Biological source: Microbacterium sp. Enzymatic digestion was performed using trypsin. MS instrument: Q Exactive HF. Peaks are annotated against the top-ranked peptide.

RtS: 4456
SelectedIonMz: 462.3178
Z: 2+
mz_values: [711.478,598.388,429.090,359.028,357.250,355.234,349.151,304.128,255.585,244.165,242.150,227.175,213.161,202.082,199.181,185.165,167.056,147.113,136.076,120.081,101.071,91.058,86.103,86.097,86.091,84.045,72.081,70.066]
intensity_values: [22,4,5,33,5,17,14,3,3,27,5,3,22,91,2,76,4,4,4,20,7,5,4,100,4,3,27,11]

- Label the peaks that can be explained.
  147.113 [y1]; 244.165 [y2]; 357.250 [y3]; 598.388 [y5]; 711.478 [y6]; 213.161 [b2]; 185.165 [a2]; 199.181 [int LL-CO]; 227.175 [int LL]; 242.150 [int LQ]; 355.234 [int LLQ]; 70.066 [immonium P]; 72.081 [immonium V]; 84.045 [immonium Q-NH3]; 86.097 [immonium L/I]; 101.071 [immonium Q]

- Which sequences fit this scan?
  LVLLQLPK
Chance of being right: 0.99
Next best: nothing close

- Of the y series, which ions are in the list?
  y1, y2, y3, y5 and y6.

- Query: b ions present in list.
  b2.